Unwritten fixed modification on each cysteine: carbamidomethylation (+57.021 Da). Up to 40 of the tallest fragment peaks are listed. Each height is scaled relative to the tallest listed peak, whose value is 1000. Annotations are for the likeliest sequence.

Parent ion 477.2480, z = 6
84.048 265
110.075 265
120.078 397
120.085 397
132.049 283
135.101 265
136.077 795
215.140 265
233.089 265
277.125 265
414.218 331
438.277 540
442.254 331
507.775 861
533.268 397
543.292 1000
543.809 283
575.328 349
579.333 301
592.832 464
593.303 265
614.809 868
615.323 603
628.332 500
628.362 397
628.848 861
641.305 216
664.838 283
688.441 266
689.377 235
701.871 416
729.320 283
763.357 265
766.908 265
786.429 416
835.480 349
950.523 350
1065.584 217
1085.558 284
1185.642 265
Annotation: y_3 at 438.277; y_4 at 575.328; y_6 at 835.480; y_7 at 950.523; y_8++ at 533.268; y_9++ at 614.809; b_7 at 786.429; b_10 at 1085.558; b_10++ at 543.292; b_12++ at 628.332; b_13++ at 701.871; a_2 at 215.140; int(LHY) at 414.218; immonium F at 120.078; immonium Y at 136.077
Likeliest peptide: LELVHHGPMAVAFEVYDDFLHYKK
Certainty: 90%
PTMs: none | Calculated monoisotopic mass: 2857.4262 Da | Organism: Homo sapiens | Observed mass: 2857.444 Da | Stretches of unproven order: L1-G7, P8-A10, V11-A12, E14-V15, F19-L20, Y22-K24

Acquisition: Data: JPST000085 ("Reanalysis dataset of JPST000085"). The sample was taken from Homo sapiens. Deep single-shot proteome profiling of a human induced pluripotent stem cell line using a two-meter monolithic silica C18 capillary column without prefractionation. There are no experimental groups; runs appear to be repeated analyses of three samples. Experimental condition: strain: 585A1 induced pluripotent stem cell line; material: cells. Digested with trypsin. Data were collected on TripleTOF 5600.